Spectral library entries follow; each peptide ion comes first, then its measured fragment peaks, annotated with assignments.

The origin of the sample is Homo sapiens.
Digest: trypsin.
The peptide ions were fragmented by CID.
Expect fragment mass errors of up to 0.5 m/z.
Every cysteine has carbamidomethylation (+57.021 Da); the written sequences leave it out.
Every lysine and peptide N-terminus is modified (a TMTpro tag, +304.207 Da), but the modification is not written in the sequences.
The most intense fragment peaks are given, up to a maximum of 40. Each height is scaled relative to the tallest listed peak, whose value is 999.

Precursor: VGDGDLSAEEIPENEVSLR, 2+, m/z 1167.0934
404.27	121	b1
576.36	511	b3
577.30	190	b3 M+1
717.47	171	y6
748.43	615	b5
749.40	172	b5 M+1
861.46	126	b6
862.59	73	b6 M+1
927.50	71	y17-H2O^2
943.49	999	y8
944.52	833	?
945.52	173	?
948.51	100	b7
1056.61	215	y9
1057.62	199	?
1148.62	150	b9
1149.66	265	?
1158.63	132	?
1185.60	129	y10
1186.70	171	?
1277.71	318	b10
1278.68	360	?
1279.64	72	?
1314.72	88	y11
1315.68	118	?
1385.76	141	y12
1386.83	174	?
1390.79	530	b11
1391.78	803	?
1392.78	148	?
1472.69	95	y13
1473.75	186	?
1585.90	238	y14
1586.87	802	?
1587.79	181	?
1757.97	210	y16
1758.93	937	?
1759.88	252	?
1930.92	349	?
1931.90	120	?
Probability: 0.99